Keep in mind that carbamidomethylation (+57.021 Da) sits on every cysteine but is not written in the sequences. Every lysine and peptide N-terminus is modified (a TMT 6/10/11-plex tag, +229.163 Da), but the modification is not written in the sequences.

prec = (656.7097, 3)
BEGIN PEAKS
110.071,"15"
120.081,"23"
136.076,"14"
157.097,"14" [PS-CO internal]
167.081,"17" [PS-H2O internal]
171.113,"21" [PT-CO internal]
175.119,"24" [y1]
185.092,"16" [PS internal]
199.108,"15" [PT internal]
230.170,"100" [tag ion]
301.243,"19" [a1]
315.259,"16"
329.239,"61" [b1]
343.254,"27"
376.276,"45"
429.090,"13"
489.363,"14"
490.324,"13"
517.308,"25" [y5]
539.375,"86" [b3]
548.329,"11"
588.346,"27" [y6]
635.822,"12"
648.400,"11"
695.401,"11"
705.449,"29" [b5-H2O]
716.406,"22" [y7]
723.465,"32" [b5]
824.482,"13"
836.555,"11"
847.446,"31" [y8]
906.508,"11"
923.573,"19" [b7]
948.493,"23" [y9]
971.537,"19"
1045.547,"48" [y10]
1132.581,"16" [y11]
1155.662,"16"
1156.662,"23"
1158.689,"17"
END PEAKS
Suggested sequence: VPLPSLSPTMQAGTIAR
Chance of being right: 99%
Modifications: only the fixed ones
Molecular formula: C84[13C]4H151N22[15N]O25S
Intensity explained: 66%
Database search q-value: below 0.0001
Protein match: Dihydrolipoyllysine-residue acetyltransferase component of pyruvate dehydrogenase complex, mitochondrial (Dlat, P08461)
Location: 85-101
Order not fixed by the main ion series: P2-L3, P4-S5, G13-A16

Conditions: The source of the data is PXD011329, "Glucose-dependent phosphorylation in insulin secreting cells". Sample source (organism): Rattus norvegicus. RIPA lysis, TCEP reduction, iodoacetamide alkylation, methanol/chloroform precipitation, trypsin/LysC digestion, TMT10plex labelling and pooling, TiO2 phosphopeptide enrichment; nano RP-LC MS/MS on an LTQ Orbitrap Elite with C18 PepMap columns. The proteins had been digested by trypsin. The instrument was LTQ Orbitrap Elite.